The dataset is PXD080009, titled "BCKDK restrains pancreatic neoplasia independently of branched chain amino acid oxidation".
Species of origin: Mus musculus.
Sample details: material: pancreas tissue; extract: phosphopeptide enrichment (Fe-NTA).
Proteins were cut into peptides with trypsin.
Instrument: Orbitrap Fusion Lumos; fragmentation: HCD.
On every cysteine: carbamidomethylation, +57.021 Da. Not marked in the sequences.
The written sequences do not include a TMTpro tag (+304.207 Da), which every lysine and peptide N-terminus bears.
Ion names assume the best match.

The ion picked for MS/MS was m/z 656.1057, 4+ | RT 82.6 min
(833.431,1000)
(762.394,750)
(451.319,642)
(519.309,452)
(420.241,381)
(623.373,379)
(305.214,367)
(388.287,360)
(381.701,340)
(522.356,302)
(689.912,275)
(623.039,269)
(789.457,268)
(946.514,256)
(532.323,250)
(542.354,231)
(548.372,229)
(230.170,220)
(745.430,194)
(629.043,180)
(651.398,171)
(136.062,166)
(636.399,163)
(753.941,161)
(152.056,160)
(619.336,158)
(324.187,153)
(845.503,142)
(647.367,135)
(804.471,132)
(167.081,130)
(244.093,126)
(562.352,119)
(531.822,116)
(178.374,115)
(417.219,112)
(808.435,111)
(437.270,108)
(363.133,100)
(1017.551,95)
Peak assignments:
m/z 451.319: y1+ +K
m/z 522.356: y2+ +A
m/z 651.398: y3+ +E
m/z 542.354: y4++ +K
m/z 437.270: y6+++ +PE
m/z 420.241: b1+ +D
m/z 519.309: b2+ +V
m/z 647.367: b3+ +Q
m/z 762.394: b4+ +D
m/z 833.431: b5+ +A
m/z 946.514: b6+ +I
m/z 1017.551: b7+ +A
m/z 689.912: y7-H3PO4++
m/z 753.941: y8-H3PO4++
m/z 789.457: y9-H3PO4++
m/z 244.093: int(QD)
m/z 562.352: int(EK)
m/z 305.214: whole tag
Proposed peptide: DVQDAIAQS[Phospho]PEKEAK (confident, 99%)
PTMs: phosphorylation on S9; Formula: C92[13C]21H189N22[15N]6O39P; Calculated mass: 2620.3931 Da; Mass error: +0.2 ppm; Backbone bonds with an ion: 12 of 14; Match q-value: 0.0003; Protein match: SAFB-like transcription modulator (Sltm, Q8CH25); Protein's organism: Mus musculus; Precursor neutral mass: 2620.394 Da; Stretches of unproven order: Q8-S9, P10-E11